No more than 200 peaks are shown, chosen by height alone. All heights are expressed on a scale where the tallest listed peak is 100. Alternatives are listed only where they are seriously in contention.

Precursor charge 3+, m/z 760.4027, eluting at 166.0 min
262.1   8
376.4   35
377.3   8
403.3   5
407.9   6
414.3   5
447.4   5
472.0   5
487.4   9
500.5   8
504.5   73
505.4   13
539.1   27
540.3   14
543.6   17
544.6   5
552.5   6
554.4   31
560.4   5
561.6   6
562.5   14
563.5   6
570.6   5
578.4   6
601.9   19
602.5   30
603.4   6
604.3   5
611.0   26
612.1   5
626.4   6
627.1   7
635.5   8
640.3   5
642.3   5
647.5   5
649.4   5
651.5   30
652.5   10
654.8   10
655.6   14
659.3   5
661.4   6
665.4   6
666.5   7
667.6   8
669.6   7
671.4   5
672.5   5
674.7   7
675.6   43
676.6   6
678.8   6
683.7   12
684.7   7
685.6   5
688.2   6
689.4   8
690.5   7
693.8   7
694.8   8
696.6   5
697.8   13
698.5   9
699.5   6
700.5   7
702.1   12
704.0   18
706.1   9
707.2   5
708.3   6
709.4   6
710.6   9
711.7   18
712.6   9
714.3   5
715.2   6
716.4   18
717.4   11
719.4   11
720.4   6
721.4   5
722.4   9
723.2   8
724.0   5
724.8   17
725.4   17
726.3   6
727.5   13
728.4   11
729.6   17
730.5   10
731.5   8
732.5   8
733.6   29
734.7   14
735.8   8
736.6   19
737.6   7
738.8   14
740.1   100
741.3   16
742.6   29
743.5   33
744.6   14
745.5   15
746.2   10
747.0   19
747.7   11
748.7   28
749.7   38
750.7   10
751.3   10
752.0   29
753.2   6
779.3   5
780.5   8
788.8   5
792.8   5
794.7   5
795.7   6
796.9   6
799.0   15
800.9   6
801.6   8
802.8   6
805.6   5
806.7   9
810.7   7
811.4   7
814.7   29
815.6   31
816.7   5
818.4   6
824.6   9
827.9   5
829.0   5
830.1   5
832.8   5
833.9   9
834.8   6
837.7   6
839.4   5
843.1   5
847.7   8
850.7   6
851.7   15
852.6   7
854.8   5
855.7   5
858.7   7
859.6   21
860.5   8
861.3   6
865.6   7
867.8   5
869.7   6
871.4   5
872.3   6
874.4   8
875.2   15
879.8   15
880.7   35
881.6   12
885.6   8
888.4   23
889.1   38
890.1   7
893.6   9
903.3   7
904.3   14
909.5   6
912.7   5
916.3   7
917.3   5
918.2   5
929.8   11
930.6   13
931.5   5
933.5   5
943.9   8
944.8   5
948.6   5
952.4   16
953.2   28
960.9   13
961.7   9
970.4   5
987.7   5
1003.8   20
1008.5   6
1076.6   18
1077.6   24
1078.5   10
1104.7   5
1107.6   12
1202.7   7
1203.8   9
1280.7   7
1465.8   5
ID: WSFVYVFHTLGQYFQK[TMT6plex] 0.98
Modified residues: a TMT 6/10/11-plex tag on K16
Mass error: +3.7 ppm
Matched intensity: 17%
Backbone bonds with an ion: 10 of 15
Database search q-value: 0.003
Taxon: Mus musculus
Observed mass: 2278.186 Da
Residues the ladder does not order: W1-S2, F3-V4, H8-L10, G11-Q12
Matched peaks: 376.4 y1, 504.5 y2, 651.5 y3, 675.6 y9^2, 749.7 y10^2, 799.0 y11^2, 880.7 y12^2, 1003.8 y14^2, 1280.7 b10, 1465.8 b12, 733.6 b12^2, 888.4 b14^2, 487.4 y2-NH3, 377.3 y1 13C, 505.4 y2 13C, 652.5 y3 13C

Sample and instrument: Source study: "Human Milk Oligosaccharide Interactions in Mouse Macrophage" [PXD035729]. Taxonomy: Mus musculus. Recorded for this sample: strain: RAW 264.7; material: macrophage cells; extract: streptavidin enrichment of probe-crosslinked proteins. Digestion enzyme: trypsin. Fragment ions were generated by CID. Low-resolution MS/MS; allow 0.5 m/z on fragment masses.